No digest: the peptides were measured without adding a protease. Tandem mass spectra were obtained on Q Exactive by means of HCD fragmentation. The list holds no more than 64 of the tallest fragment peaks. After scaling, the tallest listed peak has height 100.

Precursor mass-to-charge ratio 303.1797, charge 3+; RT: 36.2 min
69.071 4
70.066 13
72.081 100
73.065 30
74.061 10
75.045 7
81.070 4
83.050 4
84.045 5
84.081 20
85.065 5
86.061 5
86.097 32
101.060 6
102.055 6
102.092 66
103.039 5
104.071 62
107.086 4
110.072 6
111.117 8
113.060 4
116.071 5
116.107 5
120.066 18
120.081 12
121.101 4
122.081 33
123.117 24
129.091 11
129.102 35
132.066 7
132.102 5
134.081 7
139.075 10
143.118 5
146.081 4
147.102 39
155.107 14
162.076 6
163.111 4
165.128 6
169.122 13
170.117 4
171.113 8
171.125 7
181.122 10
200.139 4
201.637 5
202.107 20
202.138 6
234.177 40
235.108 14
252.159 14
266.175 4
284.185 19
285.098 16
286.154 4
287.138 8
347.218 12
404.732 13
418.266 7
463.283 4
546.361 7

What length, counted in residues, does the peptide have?
8 residues long.

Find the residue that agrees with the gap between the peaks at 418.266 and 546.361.
The gap comes to 128.095. The residue that fits is lysine (K), residue mass 128.095.

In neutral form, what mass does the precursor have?
Neutral mass = 3 × (m/z − 1.00728) = 906.517 Da.

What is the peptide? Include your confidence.
VDFKAKVT
Certainty: confident

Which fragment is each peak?
  120.066 y1
  418.266 y4
  546.361 y5
  347.218 y6++
  404.732 y7++
  102.055 y1-H2O
  72.081 V immonium
  74.061 T immonium
  84.081 K-NH3 immonium
  120.081 F immonium

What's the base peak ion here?
m/z 72.081 = V immonium; the immonium ion of valine.